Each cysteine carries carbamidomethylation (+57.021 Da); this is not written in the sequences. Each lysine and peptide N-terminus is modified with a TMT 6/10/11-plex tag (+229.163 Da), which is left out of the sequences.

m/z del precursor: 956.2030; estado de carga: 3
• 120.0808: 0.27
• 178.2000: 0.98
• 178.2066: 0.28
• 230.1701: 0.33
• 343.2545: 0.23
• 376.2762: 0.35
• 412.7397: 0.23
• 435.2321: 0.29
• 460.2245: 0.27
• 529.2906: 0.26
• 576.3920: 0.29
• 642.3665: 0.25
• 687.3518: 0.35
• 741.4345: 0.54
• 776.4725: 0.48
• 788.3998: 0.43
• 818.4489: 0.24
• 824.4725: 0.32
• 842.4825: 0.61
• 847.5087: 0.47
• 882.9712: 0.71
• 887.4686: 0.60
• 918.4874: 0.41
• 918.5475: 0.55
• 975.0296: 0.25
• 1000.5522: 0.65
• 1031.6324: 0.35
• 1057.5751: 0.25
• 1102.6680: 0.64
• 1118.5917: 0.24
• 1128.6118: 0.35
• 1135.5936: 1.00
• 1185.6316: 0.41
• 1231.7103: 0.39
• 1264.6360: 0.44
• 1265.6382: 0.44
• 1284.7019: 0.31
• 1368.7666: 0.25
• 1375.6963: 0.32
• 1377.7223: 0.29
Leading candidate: DDQVTVIGAGVTLHEALAAAESLK (confidence 99%)
Source protein: Transketolase (Tkt, P40142)
Taxon: Mus musculus
Residues whose order the peaks leave open: D1-D2, Q3-V4, A20-E21, S22-L23
Fragment annotation:
• 120.0808: 0.27 <?>
• 178.2000: 0.98 <?>
• 178.2066: 0.28 <?>
• 230.1701: 0.33 <intact tag>
• 343.2545: 0.23 <?>
• 376.2762: 0.35 <y1>
• 412.7397: 0.23 <?>
• 435.2321: 0.29 <?>
• 460.2245: 0.27 <b2>
• 529.2906: 0.26 <?>
• 576.3920: 0.29 <y3>
• 642.3665: 0.25 <?>
• 687.3518: 0.35 <b4>
• 741.4345: 0.54 <y12(2+)>
• 776.4725: 0.48 <y5>
• 788.3998: 0.43 <b5>
• 818.4489: 0.24 <b14(2+)>
• 824.4725: 0.32 <?>
• 842.4825: 0.61 <?>
• 847.5087: 0.47 <y6>
• 882.9712: 0.71 <b15(2+)>
• 887.4686: 0.60 <b6>
• 918.4874: 0.41 <b16(2+)>
• 918.5475: 0.55 <y7>
• 975.0296: 0.25 <b17(2+)>
• 1000.5522: 0.65 <b7>
• 1031.6324: 0.35 <y8>
• 1057.5751: 0.25 <b8>
• 1102.6680: 0.64 <y9>
• 1118.5917: 0.24 <?>
• 1128.6118: 0.35 <b9>
• 1135.5936: 1.00 <?>
• 1185.6316: 0.41 <b10>
• 1231.7103: 0.39 <y10>
• 1264.6360: 0.44 <?>
• 1265.6382: 0.44 <?>
• 1284.7019: 0.31 <b11>
• 1368.7666: 0.25 <y11>
• 1375.6963: 0.32 <?>
• 1377.7223: 0.29 <?>
Probable co-eluting peptide: LPDSVTFEEGALIEPLSVGIYACR [z=3] - b4 642.3665, b6 842.4825, b8 1118.5917, y10 1135.5936, y11 1264.6360, b11 1375.6963, y12 1377.7223

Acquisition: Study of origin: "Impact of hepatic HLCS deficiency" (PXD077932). The sample material stems from Mus musculus. Sample details: run type: fraction series; material: liver; genotype: Hlcs floxed; time: 24 h fasted; tmt mix: eGFP-injected control and iCre-injected Hlcs liver knockout; fraction: 6. Digest: trypsin. Peptides were fragmented with HCD and the spectra were recorded on Orbitrap Fusion Lumos.